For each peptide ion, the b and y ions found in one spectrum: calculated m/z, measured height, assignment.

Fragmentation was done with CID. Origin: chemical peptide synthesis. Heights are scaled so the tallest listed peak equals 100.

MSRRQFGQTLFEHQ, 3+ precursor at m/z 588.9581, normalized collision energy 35
188.094	1	b3++
207.093	1	y3++
219.080	1	b2+
266.145	1	b4++
284.135	3	y2+
330.174	1	b5++
337.169	1	y5++
375.181	1	b3+
387.693	1	y6++
413.178	1	y3+
432.219	1	b7++
451.722	1	y7++
480.233	1	y8++
496.248	1	b8++
531.282	8	b4+
546.772	36	b9++
553.767	1	y9++
560.246	2	y4+
603.314	4	b10++
659.341	1	b5+
673.330	1	y5+
676.848	7	b11++
695.847	1	y11++
741.370	100	b12++
773.897	1	y12++
774.378	1	y6+
806.409	1	b6+
809.899	79	b13++
817.413	1	y13++
863.430	1	b7+
902.437	1	y7+
959.458	1	y8+
991.489	1	b8+
1106.526	1	y9+
1205.621	1	b10+
1234.585	1	y10+
1352.689	1	b11+
1481.732	1	b12+

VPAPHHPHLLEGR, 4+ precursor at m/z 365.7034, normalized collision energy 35
116.574	1	y2++
175.119	1	y1+
181.095	1	y3++
197.128	1	b2+
232.140	1	y2+
237.637	1	y4++
242.142	1	y6+++
246.134	1	b7+++
251.642	1	b5++
268.166	1	b3+
274.492	1	y7+++
291.821	1	b8+++
294.179	1	y5++
320.172	6	b6++
320.179	6	y8+++
329.515	1	b9+++
361.183	1	y3+
398.216	4	y10+++
410.224	1	b11+++
411.235	3	y7++
421.895	11	y11+++
429.232	1	b12+++
437.228	3	b8++
454.246	100	y12+++
474.267	1	y4+
479.764	1	y8++
493.770	2	b9++
502.277	1	b5+
548.294	1	y9++
550.312	1	b10++
587.351	1	y5+
596.820	4	y10++
614.833	1	b11++
632.339	1	y11++
639.336	1	b6+
643.344	1	b12++
724.410	1	y6+
821.463	1	y7+
958.522	1	y8+

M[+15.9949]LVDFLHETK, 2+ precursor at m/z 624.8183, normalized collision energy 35
248.160	12	y2+
261.127	28	b2+
314.177	3	y5++
360.195	46	b3+
377.203	16	y3+
445.224	1	y7++
475.222	21	b4+
494.759	12	y8++
501.242	8	b8++
514.262	32	y4+
551.301	7	y9++
551.766	7	b9++
627.346	1	y5+
735.375	11	b6+
774.414	38	y6+
872.433	32	b7+
889.441	100	y7+
988.510	91	y8+
1001.476	28	b8+
1101.594	7	y9+
1102.524	20	b9+

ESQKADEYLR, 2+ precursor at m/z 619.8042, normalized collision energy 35
175.119	2	y1+
217.082	1	b2+
288.203	4	y2+
330.153	1	b6++
345.140	2	b3+
383.690	1	y6++
447.738	10	y7++
451.266	24	y3+
473.235	3	b4+
476.206	1	b8++
511.767	9	y8++
532.748	1	b9++
544.273	7	b5+
555.283	41	y9++
580.309	46	y4+
659.299	18	b6+
695.336	47	y5+
766.373	100	y6+
788.342	7	b7+
894.468	34	y7+
951.405	2	b8+
1022.527	3	y8+
1064.490	6	b9+
1109.559	1	y9+

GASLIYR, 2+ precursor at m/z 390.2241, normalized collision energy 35
129.066	12	b2+
175.119	7	y1+
216.098	11	b3+
326.195	64	y5++
329.182	33	b4+
338.182	51	y2+
361.713	2	y6++
442.266	42	b5+
451.266	100	y3+
564.350	26	y4+
605.329	7	b6+
651.382	67	y5+

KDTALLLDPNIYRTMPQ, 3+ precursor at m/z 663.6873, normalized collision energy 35
244.129	13	y2+
265.153	1	b5++
321.695	1	b6++
345.177	1	b3+
375.170	1	y3+
378.237	1	b7++
398.195	1	y6++
416.214	1	b4+
435.750	1	b8++
454.737	1	y7++
476.217	1	y4+
484.277	1	b9++
511.758	1	y8++
529.298	3	b5+
541.298	3	b10++
560.284	14	y9++
597.840	5	b11++
617.798	4	y10++
632.318	3	y5+
642.382	4	b6+
674.340	1	y11++
679.372	1	b12++
730.882	4	y12++
755.466	3	b7+
757.422	5	b13++
787.424	1	y13++
795.382	12	y6+
807.946	5	b14++
870.493	7	b8+
873.466	100	y15++
908.466	1	y7+
921.993	9	b16++
930.980	1	y16++
967.546	1	b9+
1022.509	1	y8+
1081.589	2	b10+
1119.562	1	y9+
1194.673	1	b11+
1234.589	1	y10+
1347.673	1	y11+
1357.736	1	b12+
1460.757	1	y12+

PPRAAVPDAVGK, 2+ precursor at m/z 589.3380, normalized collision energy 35
195.113	1	b2+
204.134	29	y2+
296.682	1	b6++
303.203	14	y3+
343.198	2	y7++
345.208	3	b7++
351.214	4	b3+
374.240	41	y4+
402.722	11	b8++
414.235	2	y9++
422.251	13	b4+
438.240	21	b9++
487.775	20	b10++
489.267	38	y5+
492.285	17	y10++
493.288	10	b5+
516.285	14	b11++
540.812	19	y11++
592.357	5	b6+
685.388	7	y7+
689.409	2	b7+
756.425	3	y8+
804.436	75	b8+
827.462	7	y9+
875.473	30	b9+
974.542	100	b10+
983.563	1	y10+
1031.563	51	b11+
1080.616	2	y11+

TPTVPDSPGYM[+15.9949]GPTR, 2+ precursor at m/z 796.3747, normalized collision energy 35
276.167	1	y2+
300.155	3	b3+
373.219	1	y3+
399.184	12	y7++
399.224	12	b4+
430.241	2	y4+
447.711	1	y8++
491.227	1	y9++
496.277	1	b5+
548.740	1	y10++
577.276	1	y5+
597.266	17	y11++
611.304	3	b6+
646.801	4	y12++
697.324	1	y13++
698.336	2	b7+
740.340	1	y6+
745.851	3	y14++
797.361	1	y7+
852.410	1	b9+
894.414	10	y8+
981.446	13	y9+
1015.473	1	b10+
1096.473	2	y10+
1162.509	1	b11+
1193.526	100	y11+
1219.530	1	b12+
1292.594	2	y12+
1316.583	1	b13+
1393.642	1	y13+
1417.630	1	b14+